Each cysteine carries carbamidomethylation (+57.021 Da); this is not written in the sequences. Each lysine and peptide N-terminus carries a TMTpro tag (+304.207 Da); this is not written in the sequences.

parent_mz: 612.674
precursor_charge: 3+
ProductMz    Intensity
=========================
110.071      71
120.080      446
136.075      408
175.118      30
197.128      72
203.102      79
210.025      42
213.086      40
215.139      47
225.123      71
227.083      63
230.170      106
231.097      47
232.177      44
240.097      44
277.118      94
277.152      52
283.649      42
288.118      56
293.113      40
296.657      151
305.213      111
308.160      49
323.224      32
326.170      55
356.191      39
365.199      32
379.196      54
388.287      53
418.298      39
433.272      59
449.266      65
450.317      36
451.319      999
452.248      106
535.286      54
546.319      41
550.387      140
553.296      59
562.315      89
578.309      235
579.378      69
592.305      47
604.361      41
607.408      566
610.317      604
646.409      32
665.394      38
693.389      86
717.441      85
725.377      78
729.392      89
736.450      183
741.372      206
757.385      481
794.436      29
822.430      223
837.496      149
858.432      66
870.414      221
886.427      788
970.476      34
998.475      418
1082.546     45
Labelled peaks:
451.319  y1 +K
550.387  y2 +V
607.408  y3 +G
736.450  y4 +E
837.496  y5 +T
452.248  b1 +M[Oxidation]
553.296  b2 +T
610.317  b3 +G
757.385  b4 +F
886.427  b5 +E
535.286  b2-H2O
546.319  b3-CH4SO
592.305  b3-H2O
693.389  b4-CH4SO
822.430  b5-CH4SO
1082.546  b7-H2O
729.392  a4
858.432  a5
197.128  internal-LT-H2O
203.102  internal-TE-CO
213.086  internal-TE-H2O
215.139  internal-LT
231.097  internal-TE
277.118  internal-FE
288.118  internal-TEG
120.080  Imm-F
305.213  tag ion
Best hit: M[Oxidation]TGFELTEGVK, probability 0.99
Calculated monoisotopic mass: 1834.9996 Da; Explained intensity: 64%; Bond coverage: 10 of 10; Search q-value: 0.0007; Protein: Desmoglein-1 (DSG1, Q02413); Location: 651-661; Protein's organism: Homo sapiens; Observed mass: 1835.000 Da

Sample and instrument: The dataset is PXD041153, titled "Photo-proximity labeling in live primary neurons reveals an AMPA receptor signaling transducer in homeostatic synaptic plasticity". Sample source (organism): Rattus norvegicus. Proteolysis: trypsin. Recorded on Orbitrap Exploris 480. Processing: isotope clusters collapsed and converted to charge 1; other peaks left as measured.